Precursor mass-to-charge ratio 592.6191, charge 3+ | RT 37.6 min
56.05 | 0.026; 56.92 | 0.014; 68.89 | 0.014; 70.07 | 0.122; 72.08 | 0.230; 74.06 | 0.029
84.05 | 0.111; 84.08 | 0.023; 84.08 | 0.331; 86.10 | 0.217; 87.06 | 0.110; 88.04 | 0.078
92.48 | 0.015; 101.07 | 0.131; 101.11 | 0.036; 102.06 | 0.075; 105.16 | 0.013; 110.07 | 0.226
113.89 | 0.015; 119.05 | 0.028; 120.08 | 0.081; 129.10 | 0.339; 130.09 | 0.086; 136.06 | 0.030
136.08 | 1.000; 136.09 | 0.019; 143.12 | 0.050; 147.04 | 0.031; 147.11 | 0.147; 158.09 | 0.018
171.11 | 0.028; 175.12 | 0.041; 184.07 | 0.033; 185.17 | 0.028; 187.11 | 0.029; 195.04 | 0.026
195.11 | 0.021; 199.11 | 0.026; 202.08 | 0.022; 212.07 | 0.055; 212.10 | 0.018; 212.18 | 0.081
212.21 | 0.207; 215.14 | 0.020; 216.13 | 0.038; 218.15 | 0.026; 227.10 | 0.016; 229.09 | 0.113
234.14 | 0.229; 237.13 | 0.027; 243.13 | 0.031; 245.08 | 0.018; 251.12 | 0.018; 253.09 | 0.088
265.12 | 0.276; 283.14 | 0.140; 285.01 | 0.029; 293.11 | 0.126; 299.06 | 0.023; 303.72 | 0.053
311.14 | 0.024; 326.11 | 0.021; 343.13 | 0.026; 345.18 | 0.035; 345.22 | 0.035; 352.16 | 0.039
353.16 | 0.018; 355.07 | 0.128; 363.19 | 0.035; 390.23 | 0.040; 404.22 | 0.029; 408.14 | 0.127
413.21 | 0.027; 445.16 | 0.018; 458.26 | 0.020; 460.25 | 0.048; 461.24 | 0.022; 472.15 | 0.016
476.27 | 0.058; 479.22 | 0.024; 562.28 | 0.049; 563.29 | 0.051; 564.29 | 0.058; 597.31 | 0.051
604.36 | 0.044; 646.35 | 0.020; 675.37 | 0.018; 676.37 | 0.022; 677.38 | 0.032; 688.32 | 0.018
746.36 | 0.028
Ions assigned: 147.11 = y1+; 74.06 = y1++; 234.14 = y2+; 363.19 = y3+; 476.27 = y4+; 604.36 = y5+; 293.11 = b2+; 408.14 = b3+; 129.10 = y1-H2O+; 130.09 = y1-NH3+; 216.13 = y2-H2O+; 345.18 = y3-H2O+; 458.26 = y4-H2O+; 265.12 = a2+; 215.14 = internal LE-CO; 237.13 = internal VH; 243.13 = internal LE; 245.08 = internal ED; 253.09 = internal HD; 352.16 = internal DVH; 72.08 = imm. V; 84.05 = imm. E-H2O; 84.08 = imm. K-NH3; 86.10 = imm. L/I; 88.04 = imm. D; 101.07 = imm. Q; 101.11 = imm. K; 102.06 = imm. E; 110.07 = imm. H; 136.08 = imm. Y
Top hit: YEDVHDGEQVKLESK
Posterior probability: 0.99
Next best: none close
PTMs: none
Chemical formula: C76H118N20O29
Monoisotopic mass: 1774.8374 Da
Mass error: -1.1 ppm
Source protein: Phosphoglycerate kinase (pgk, A0A3F3H4C0)
Location: 120-134
Protein's organism: Fructobacillus tropaeoli
Residues whose order the peaks leave open: Y1-E2, V4-V10

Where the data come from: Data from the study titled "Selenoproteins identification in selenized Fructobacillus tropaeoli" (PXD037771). Derived from Fructobacillus tropaeoli. Conditions of this sample: strain: CRL 2034; material: cell-free extract; medium: MRSf; time: 24 h growth; extract: size-exclusion chromatography selenium peak fraction, trypsin digest. The digest was prepared with trypsin. Instrument used: Q Exactive HF. Fragmentation used: HCD.